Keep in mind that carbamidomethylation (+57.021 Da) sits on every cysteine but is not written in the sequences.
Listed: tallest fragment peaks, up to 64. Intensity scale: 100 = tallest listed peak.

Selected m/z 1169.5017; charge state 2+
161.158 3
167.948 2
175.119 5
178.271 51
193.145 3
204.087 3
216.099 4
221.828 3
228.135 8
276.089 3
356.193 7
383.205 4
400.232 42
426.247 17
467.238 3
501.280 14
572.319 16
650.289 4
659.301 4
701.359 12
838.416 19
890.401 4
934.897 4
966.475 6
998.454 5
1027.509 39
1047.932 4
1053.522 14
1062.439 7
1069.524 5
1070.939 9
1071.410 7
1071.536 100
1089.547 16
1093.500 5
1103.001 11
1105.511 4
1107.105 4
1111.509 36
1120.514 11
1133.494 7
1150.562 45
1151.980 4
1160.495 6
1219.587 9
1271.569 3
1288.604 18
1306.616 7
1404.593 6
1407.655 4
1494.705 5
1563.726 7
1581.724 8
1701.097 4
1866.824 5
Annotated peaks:
- y1 +R, 175.119
- y4 +PGA, 400.232
- y5 +T, 501.280
- y6 +A, 572.319
- y7 +E, 701.359
- y8 +H, 838.416
- y9 +Q, 966.475
- y11 +PS, 1150.562
- y13 +SS(ph), 1404.593
- b2 +VQ, 228.135
- b3 +Q, 356.193
- b6 +SSE, 659.301
- y4-NH3, 383.205
- y12-H3PO4, 1219.587
- y13-H3PO4, 1306.616
- y14-H3PO4, 1407.655
- y15-H3PO4, 1494.705
- y16-H3PO4, 1581.724
- parent-H3PO4++, 1120.514
- parent-H2O++, 1160.495
- int(QS), 216.099
- int(PSQHEA), 650.289
Ranked matches: {"VQQSSESSTSS(ph)PSQHEATPGAR": "90%", "VQQSSESSTS(ph)SPSQHEATPGAR": "5%"}
Localization is not certain.
Bonds covered: 12 of 21; Order not fixed by the main ion series: V1-Q2, S4-E6, S7-T9, S10-S11, P12-S13, P19-A21

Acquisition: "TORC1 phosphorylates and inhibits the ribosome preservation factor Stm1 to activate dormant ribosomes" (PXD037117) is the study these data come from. Species in the dataset: Saccharomyces cerevisiae and Homo sapiens. Recorded for this sample: extract: phosphopeptides (Fe(III)-IMAC enrichment). Tandem mass spectra were obtained on Orbitrap Fusion Lumos.